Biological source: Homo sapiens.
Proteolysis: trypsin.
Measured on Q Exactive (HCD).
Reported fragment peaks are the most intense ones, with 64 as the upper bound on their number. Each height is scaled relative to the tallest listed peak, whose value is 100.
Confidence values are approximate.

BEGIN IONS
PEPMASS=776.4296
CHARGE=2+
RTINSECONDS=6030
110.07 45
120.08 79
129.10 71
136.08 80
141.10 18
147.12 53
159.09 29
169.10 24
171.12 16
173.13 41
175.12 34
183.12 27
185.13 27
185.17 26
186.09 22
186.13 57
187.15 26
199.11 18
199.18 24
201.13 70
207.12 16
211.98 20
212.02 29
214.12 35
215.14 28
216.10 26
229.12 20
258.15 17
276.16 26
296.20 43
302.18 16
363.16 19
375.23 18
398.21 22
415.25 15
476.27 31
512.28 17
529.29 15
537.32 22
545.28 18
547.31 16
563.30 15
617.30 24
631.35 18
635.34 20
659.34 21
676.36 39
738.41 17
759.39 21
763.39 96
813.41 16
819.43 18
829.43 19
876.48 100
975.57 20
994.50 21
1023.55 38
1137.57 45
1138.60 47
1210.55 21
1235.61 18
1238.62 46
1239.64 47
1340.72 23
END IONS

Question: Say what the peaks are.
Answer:
ion	m/z
y1+	147.12
y2+	276.16
y3+	375.23
y4+	476.27
y5+	547.31
y7+	763.39
y9+	1023.55
y9++	512.28
y10+	1137.57
y11+	1238.62
b2+	201.13
b4+	415.25
b6+	676.36
b8+	876.48
y1-H2O+	129.10
b2-H2O+	183.12
b3-H2O+	296.20
b6-NH3+	659.34
a2+	173.13
Imm-F	120.08
y11+ iso1	1239.64

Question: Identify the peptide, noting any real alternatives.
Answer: ISLTNFISEATVEK [0.99]

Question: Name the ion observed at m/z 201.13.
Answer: The annotation at m/z 201.13 is b2+, which stands for the first 2 residues (IS), charge 1+.

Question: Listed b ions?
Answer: b2, b4, b6 and b8.